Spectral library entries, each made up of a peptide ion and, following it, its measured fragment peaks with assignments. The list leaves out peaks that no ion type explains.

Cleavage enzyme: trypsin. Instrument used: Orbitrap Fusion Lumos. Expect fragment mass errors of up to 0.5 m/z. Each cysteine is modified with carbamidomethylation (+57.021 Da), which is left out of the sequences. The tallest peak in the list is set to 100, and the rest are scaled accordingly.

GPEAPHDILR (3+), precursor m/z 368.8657
110.16 35 imm(H)
127.17 60 a2
155.11 29 b2
158.15 8 y1-NH3
175.19 35 y1
201.16 9 y3(2+)
288.25 16 y2
327.27 100 y5(2+)
350.00 24 y9(3+)
375.84 92 y6(2+)
401.31 39 y3
411.27 9 y7(2+)
516.28 86 y4
517.28 12 y4 13C
653.32 43 y5
654.30 9 y5 13C
750.38 32 y6
Reliability: near certain